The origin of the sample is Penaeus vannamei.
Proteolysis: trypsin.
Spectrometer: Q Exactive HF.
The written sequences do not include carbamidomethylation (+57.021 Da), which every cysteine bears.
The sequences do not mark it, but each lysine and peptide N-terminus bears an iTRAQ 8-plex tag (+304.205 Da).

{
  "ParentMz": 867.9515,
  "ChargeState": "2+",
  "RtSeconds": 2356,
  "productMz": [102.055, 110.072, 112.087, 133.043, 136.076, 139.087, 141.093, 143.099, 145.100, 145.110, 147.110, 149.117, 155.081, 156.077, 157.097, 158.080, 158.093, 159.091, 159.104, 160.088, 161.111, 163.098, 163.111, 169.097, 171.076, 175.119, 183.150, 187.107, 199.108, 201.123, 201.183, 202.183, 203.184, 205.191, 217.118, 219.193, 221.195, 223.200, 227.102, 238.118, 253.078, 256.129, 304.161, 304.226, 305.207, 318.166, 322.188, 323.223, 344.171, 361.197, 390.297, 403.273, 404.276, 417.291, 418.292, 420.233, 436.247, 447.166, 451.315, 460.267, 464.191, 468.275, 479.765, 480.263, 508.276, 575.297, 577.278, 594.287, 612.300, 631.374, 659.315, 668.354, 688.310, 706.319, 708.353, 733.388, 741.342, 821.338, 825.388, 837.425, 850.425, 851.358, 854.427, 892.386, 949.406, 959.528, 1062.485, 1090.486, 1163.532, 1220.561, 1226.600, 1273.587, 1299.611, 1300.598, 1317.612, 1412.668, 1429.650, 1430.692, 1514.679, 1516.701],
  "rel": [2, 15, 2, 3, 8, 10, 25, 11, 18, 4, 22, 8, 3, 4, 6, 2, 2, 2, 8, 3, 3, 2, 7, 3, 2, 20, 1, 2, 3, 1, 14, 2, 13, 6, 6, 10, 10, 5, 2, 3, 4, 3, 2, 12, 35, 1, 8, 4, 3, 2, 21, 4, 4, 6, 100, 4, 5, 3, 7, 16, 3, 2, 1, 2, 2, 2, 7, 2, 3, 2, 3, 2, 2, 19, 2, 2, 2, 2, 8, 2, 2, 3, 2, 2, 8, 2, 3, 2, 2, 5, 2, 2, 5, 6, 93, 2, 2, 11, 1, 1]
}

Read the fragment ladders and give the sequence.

The precursor, m/z 867.9515 with charge state 2+, has neutral mass 1733.888 Da.

y ladder as read from the C-terminus, with water plus a proton (19.018) as the base:
y1 175.119: +156.101 = R
y2 304.161: +129.042 = E
y3 464.191: +160.030 = C(+57.02)
y4 577.278: +113.087 = L/I
y5 706.319: +129.041 = E
y6 821.338: +115.019 = tentatively D
y7 892.386: +71.048 = A
y8 949.406: +57.020 = G
y9 1062.485: +113.079 = L/I
y10 1163.532: +101.047 = T
y11 1220.561: +57.029 = G
y12 1317.612: +97.051 = P
Remainder from the last y ion to MH+: 417.28 = L/I with the terminal +304.21

That gives LPGTLGA{115.019}ELCER; these steps do not settle the rest. Each L may be isoleucine.

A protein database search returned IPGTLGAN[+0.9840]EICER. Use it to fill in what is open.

Gap 115.019 -> N[+0.9840] (115.027)
Whole peptide: calculated 1733.892 Da, measured 1733.888.

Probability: 0.99
Matched peaks:
102.055 → immonium E
112.087 → immonium R-NH3
133.043 → immonium C(cam)
155.081 → internal PG
158.093 → y1-NH3+
175.119 → y1+
238.118 → internal PGT-H2O
256.129 → internal PGT
304.161 → y2+
390.297 → a1+
418.292 → b1+
447.166 → y3-NH3+
464.191 → y3+
577.278 → y4+
659.315 → y12++
688.310 → y5-H2O+
706.319 → y5+
821.338 → y6+
892.386 → y7+
949.406 → y8+
1062.485 → y9+
1163.532 → y10+
1220.561 → y11+
1299.611 → y12-H2O+
1300.598 → y12-NH3+
1317.612 → y12+